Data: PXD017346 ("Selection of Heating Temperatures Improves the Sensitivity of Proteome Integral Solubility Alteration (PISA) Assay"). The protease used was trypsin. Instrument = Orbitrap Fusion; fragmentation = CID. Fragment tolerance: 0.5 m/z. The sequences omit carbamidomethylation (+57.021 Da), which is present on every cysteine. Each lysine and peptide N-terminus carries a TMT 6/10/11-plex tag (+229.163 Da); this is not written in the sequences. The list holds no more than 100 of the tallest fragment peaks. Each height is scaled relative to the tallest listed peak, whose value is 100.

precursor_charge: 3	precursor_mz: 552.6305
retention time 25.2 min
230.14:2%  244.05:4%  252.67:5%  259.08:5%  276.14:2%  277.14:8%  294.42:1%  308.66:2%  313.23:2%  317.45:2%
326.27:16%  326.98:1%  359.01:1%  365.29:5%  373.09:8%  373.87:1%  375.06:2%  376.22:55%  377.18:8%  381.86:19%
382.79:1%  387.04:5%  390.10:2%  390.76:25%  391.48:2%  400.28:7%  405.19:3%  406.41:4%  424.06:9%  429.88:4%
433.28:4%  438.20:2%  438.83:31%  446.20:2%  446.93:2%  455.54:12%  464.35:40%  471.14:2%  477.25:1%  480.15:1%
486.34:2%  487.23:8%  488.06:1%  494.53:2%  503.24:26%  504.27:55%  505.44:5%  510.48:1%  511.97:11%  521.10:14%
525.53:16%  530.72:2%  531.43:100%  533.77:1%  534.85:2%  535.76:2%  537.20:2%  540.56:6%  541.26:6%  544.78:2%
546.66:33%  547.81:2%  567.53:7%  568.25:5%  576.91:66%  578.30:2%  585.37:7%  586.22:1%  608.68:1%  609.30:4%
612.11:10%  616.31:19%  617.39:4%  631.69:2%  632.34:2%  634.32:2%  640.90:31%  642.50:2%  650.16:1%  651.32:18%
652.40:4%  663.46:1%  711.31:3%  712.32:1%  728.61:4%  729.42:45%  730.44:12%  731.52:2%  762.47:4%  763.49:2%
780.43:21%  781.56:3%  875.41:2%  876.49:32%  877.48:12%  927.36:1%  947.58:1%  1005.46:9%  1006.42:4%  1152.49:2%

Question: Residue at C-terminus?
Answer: It is lysine (K).

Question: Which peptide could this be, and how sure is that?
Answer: AVSEIM[+15.9949]EM[+15.9949]QK
Certainty: 0.99

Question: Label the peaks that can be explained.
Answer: 252.67 (y2^2), 326.27 (y3^2), 365.29 (b5^2), 376.22 (y1), 377.18 (y1+i), 390.76 (y4^2), 400.28 (b2), 438.83 (b6^2), 464.35 (y5^2), 503.24 (b7^2), 504.27 (y2), 505.44 (y2+i), 521.10 (y6^2), 546.66 (precursor-H2O^3), 576.91 (b8^2), 585.37 (y7^2), 616.31 (b4), 617.39 (b4+i), 640.90 (b9^2), 651.32 (y3), 652.40 (y3+i), 729.42 (b5), 730.44 (b5+i), 780.43 (y4), 781.56 (y4+i), 876.49 (b6), 877.48 (b6+i), 1005.46 (b7), 1006.42 (b7+i)

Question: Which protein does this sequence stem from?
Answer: Isoform 4 of Inhibitor of nuclear factor kappa-B kinase-interacting protein (IKBIP, Q70UQ0-4), residues 314 to 323.